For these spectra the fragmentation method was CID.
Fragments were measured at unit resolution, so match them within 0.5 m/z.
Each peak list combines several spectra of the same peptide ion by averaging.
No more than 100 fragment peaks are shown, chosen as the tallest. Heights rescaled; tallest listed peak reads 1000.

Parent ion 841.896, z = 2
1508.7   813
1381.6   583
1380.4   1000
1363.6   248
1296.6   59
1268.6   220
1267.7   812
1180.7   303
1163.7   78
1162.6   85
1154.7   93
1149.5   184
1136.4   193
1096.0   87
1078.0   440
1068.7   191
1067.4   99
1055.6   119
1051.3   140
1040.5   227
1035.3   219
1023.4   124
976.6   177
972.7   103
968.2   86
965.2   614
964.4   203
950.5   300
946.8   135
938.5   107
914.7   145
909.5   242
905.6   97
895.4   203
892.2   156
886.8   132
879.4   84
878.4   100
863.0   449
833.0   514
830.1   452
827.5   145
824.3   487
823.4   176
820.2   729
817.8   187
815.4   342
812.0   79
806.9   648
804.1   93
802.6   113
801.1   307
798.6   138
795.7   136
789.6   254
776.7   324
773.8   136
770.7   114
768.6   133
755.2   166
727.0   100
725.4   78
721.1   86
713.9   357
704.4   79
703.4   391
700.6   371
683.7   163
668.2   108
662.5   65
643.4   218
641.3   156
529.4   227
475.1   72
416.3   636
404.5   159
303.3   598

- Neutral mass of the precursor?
  1681.777 Da, found by subtracting 1.00728 from the m/z and multiplying the difference by 2.

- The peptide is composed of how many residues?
  Number of residues: 15.

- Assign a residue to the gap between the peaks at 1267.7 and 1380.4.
  Delta = 112.7; match: leucine or isoleucine (L/I) (residue mass 113.1).

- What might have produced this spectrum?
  {"C(pyrocam)IFVDDSYGNILGAR": "high"}

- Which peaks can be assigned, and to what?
  303.3	y3
416.3	y4
529.4	y5
643.4	y6
700.6	y7
950.5	y9
1180.7	y11
713.9	y13^2+
770.7	y14^2+
820.2	b7
1040.5	b9
1267.7	b11
1380.4	b12
1508.7	b14
1162.6	y11-18
1136.4	b10-18
1363.6	b12-17
475.1	a4
833.0	parent-18^2+
1268.6	b11 isotope
1381.6	b12 isotope

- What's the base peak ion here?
  The peak at m/z 1380.4 comes from b12, that is, the first 12 residues (CIFVDDSYGNIL), charge 1+.